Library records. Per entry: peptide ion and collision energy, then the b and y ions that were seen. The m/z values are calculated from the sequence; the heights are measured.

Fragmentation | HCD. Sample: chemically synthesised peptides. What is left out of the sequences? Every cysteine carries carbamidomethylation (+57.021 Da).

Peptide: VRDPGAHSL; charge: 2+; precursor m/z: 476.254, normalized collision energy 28
110.071 = 44 immonium H
132.102 = 4 y1
219.134 = 25 y2
256.177 = 4 b2
356.193 = 15 y3
367.191 = 99 b7++
371.204 = 92 b3
410.707 = 100 b8++
525.278 = 5 b5
581.304 = 46 y6
596.315 = 98 b6
733.374 = 25 b7

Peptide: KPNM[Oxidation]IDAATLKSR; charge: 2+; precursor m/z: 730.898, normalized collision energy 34
175.119 = 29 y1
226.155 = 33 b2
262.151 = 15 y2
340.198 = 9 b3
390.246 = 11 y3
487.233 = 3 b4
503.330 = 10 y4
561.303 = 6 y10++
600.317 = 5 b5
600.326 = 5 b11++
604.378 = 22 y5
618.324 = 18 y11++
666.851 = 74 y12++
675.415 = 31 y6
715.344 = 11 b6
746.452 = 91 y7
861.479 = 100 y8
974.563 = 60 y9
1071.550 = 3 b10
1121.598 = 15 y10
1235.641 = 18 y11
1332.694 = 13 y12

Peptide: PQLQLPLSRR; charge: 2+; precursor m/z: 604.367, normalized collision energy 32
175.119 = 63 y1
226.119 = 100 b2
314.698 = 2 y5++
331.220 = 2 y2
339.203 = 38 b3
371.240 = 2 y6++
418.252 = 3 y3
435.269 = 4 y7++
467.261 = 34 b4
491.811 = 23 y8++
517.311 = 1 b9++
531.336 = 1 y4
555.841 = 31 y9++
580.345 = 23 b5
628.389 = 51 y5
677.398 = 2 b6
741.473 = 14 y6
790.482 = 2 b7
869.532 = 12 y7
982.616 = 18 y8
1033.615 = 20 b9
1110.674 = 3 y9

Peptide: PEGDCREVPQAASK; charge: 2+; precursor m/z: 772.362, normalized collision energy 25
147.113 = 11 y1
227.103 = 8 b2
234.145 = 42 y2
305.182 = 26 y3
376.219 = 16 y4
399.151 = 38 b4
573.290 = 77 y10++
584.756 = 10 b10++
601.330 = 96 y6
620.275 = 35 b11++
655.793 = 79 b12++
659.314 = 99 y12++
699.309 = 55 b13++
700.399 = 9 y7
723.836 = 11 y13++
844.325 = 11 b7
943.394 = 100 b8
1145.573 = 25 y10
1168.505 = 23 b10
1239.542 = 23 b11
1310.579 = 46 b12
1397.611 = 17 b13

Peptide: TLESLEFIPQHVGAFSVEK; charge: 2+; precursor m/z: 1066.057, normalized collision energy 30
147.113 = 5 y1
215.139 = 16 b2
276.155 = 10 y2
344.182 = 9 b3
431.214 = 11 b4
462.256 = 7 y4
656.356 = 7 y12++
673.340 = 16 b6
737.383 = 21 y7
820.409 = 12 b7
836.451 = 8 y8
933.493 = 6 b8
973.510 = 11 y9
1198.621 = 100 y11
1311.706 = 13 y12
1458.774 = 12 y13

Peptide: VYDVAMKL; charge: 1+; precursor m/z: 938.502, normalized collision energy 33
260.197 = 35 y2
263.139 = 12 b2
378.166 = 100 b3
391.237 = 17 y3
462.274 = 17 y4
477.234 = 17 b4
548.271 = 33 b5
561.343 = 11 y5
676.370 = 5 y6
679.312 = 6 b6
807.407 = 2 b7
839.433 = 2 y7

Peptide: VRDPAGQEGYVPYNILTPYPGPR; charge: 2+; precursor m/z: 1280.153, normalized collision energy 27
175.119 = 2 y1
256.177 = 8 b2
272.172 = 2 y2
371.204 = 100 b3
426.246 = 8 y4
539.294 = 3 b5
596.315 = 2 b6
686.362 = 7 y6
724.374 = 2 b7
787.410 = 3 y7
825.438 = 1 y14++
853.416 = 17 b8
1095.055 = 2 y20++
1144.571 = 2 b21++
1172.569 = 7 b11
1387.737 = 12 y12
1706.890 = 11 y15
1772.897 = 2 b16
1873.944 = 3 b17

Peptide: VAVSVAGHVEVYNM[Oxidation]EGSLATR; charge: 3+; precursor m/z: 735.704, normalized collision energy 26
171.113 = 73 b2
175.119 = 20 y1
270.181 = 25 b3
276.167 = 8 y2
347.204 = 30 y3
357.213 = 12 b4
440.713 = 23 y8++
460.288 = 11 y4
475.259 = 6 b10++
497.735 = 32 y9++
547.320 = 11 y5
579.266 = 33 y10++
604.341 = 97 y6
628.801 = 8 y11++
733.384 = 80 y7
736.864 = 31 b14++
829.896 = 25 b16++
839.896 = 11 y15++
875.415 = 37 y16++
880.419 = 38 y8
924.949 = 27 y17++
949.510 = 45 b10
968.465 = 100 y18++
994.462 = 37 y9
1017.999 = 73 y19++
1048.579 = 69 b11
1053.518 = 21 y20++
1157.526 = 26 y10
1211.642 = 31 b12
1325.685 = 10 b13